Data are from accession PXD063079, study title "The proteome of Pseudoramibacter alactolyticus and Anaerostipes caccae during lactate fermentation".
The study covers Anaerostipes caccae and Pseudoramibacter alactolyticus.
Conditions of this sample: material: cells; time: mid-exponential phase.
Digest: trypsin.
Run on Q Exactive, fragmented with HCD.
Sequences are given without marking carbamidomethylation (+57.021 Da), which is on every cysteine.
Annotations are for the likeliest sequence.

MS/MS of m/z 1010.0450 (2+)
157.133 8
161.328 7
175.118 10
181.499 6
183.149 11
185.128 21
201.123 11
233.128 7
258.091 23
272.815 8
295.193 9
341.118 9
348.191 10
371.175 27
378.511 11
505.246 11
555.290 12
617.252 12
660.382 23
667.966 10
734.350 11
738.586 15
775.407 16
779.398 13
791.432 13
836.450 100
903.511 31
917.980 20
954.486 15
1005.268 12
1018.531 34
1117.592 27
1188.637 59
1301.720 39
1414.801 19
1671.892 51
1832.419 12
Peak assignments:
175.12 y1 +R
660.38 y5
775.41 y6 +D
903.51 y7 +K
1018.53 y8 +D
1117.59 y9 +V
1188.64 y10 +A
1301.72 y11 +L
1414.80 y12 +L
1671.89 y14 +PC
836.45 y14 2+
917.98 y15 2+ +Y
185.13 b2 +IA
348.19 b3 +Y
779.40 y13-NH3 2+
157.13 a2
258.09 int. PC
371.18 int. PCL
Interpretation: IAYPCLLAVDKDIFQPR (99%)
PTMs: only the fixed ones
Elemental formula: C93H147N23O25S
Calculated monoisotopic mass: 2018.0659 Da
Precursor error: +4.7 ppm
Backbone bonds with an ion: 11 of 16
From protein: Electron transfer flavoprotein small subunit (ANACAC_01351, B0MCQ9)
Protein's organism: Anaerostipes caccae